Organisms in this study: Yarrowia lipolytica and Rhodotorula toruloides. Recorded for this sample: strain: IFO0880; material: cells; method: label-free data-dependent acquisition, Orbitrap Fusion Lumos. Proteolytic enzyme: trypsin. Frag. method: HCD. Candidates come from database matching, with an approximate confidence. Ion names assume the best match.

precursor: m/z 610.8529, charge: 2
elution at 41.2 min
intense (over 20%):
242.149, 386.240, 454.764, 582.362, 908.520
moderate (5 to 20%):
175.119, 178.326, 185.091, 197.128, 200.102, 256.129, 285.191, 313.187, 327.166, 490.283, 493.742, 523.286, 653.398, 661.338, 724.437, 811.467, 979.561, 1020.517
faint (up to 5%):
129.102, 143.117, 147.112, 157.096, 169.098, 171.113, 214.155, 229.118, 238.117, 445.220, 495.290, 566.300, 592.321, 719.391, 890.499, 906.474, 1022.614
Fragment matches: y1 +K (147.11); y4 +PAA (386.24); y6 +PV (582.36); y7 +A (653.40); y8 +A (724.44); y9 +S (811.47); y10 +P (908.52); y10^2+ (454.76); y11 +A (979.56); y11^2+ (490.28); b3 +AGI (242.15); b4 +A (313.19); y1-H2O (129.10); a3 (214.16); a4 (285.19); int(GI-CO) (143.12); int(PS-CO) (157.10); int(AP) (169.10); int(GI) (171.11); int(PS) (185.09); int(PV) (197.13); int(APS-H2O) (238.12); int(APS) (256.13); int(APSA) (327.17); int(PSAAPV) (523.29)
ID: AGIAPSAAPVPAAK (very strong)
PTMs: none
Chemical formula: C55H93N15O16
Theoretical neutral mass: 1219.6925 Da
Precursor error: -1.0 ppm
Bond coverage: 8 of 13
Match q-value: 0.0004
Measured neutral mass: 1219.691 Da
Order not fixed by the main ion series: A1-I3, P9-V10, P11-A13